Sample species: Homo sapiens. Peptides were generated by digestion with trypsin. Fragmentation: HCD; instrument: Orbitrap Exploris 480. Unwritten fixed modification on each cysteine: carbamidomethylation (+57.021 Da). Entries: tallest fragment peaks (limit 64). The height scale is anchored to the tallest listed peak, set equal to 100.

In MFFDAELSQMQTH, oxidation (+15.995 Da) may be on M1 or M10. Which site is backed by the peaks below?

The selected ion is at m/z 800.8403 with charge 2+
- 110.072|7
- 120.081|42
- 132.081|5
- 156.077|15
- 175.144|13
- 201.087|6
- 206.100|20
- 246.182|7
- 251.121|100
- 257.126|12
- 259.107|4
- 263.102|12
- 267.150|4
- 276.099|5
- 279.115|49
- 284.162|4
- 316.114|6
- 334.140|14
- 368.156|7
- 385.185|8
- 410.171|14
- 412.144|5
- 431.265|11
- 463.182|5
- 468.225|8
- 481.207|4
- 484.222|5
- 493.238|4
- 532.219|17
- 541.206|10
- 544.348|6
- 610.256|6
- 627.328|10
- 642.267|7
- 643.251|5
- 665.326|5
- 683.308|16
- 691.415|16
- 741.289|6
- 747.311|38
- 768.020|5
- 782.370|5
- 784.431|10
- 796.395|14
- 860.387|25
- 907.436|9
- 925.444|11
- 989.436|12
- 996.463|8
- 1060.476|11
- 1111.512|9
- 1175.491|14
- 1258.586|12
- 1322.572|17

MFFDAELSQM[Oxidation]QTH, modified at M10. Fits M10, not M1: b2 at 279.115, y6 at 747.311 and y7 at 860.387.

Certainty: 0.99
Ions assigned: a2 251.121; b2 279.115; immonium F 120.081; y6 747.311; y7 860.387; y11 1322.572; y4 532.219; y6-CH4SO 683.308; y1 156.077; int FFD 410.171; y10 1175.491; y7-CH4SO 796.395; int FDA 334.140; y8 989.436; y2 257.126; int FD 263.102; y8-CH4SO 925.444; y9 1060.476; b4 541.206; y3 385.185; y5-H2O 642.267; y3-NH3 368.156; immonium H 110.072; int DAE 316.114; int AE 201.087; b6 741.289; int FDAE 463.182; int QM[Oxidation] 276.099; y5-NH3 643.251; int FFDA 481.207